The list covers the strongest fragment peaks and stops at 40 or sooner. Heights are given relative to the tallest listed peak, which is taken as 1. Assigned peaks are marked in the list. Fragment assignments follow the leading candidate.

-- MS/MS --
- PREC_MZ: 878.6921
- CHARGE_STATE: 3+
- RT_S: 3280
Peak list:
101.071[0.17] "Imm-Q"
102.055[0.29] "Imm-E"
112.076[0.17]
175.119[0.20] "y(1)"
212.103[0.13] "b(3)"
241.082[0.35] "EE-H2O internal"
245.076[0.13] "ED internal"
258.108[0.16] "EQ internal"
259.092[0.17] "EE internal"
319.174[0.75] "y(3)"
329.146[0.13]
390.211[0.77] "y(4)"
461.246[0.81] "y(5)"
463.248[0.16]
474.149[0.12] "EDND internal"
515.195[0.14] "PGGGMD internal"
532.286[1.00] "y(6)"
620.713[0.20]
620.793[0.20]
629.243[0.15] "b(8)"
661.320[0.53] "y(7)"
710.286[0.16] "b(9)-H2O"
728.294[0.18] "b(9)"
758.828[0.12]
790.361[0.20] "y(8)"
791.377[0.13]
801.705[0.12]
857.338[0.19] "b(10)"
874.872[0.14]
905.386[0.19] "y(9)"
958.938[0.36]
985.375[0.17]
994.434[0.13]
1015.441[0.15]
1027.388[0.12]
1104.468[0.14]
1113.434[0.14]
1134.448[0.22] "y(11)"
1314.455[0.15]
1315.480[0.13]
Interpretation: GGPGGGMDVEQQEEEDNDEEAAAGSR
Confidence: 99%
Could also be: none
PTMs: none | Formula: C101H156N32O49S | Theoretical neutral mass: 2633.0420 Da | Explained intensity: 71% | Protein match: BLOC-1-related complex subunit 6 (BORCS6, Q96GS4) | Protein positions: 129-154 | Species: Homo sapiens | Neutral mass: 2633.054 Da | Residues the ladder does not order: G1-P3, G4-D8, Q11-E15, D16-N17, G24-S25

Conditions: Taxon: Homo sapiens. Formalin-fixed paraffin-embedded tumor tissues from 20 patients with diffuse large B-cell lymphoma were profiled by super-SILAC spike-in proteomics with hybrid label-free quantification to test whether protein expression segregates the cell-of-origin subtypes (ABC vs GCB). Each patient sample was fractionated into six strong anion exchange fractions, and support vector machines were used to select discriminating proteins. Experimental condition: material: formalin-fixed paraffin-embedded tumor tissue; clinical group: diffuse large B-cell lymphoma; mixed: patient tumor and super-SILAC cell line standard; extract: tryptic peptides, strong anion exchange fractionation. The digestion used trypsin. Ions fragmented via HCD.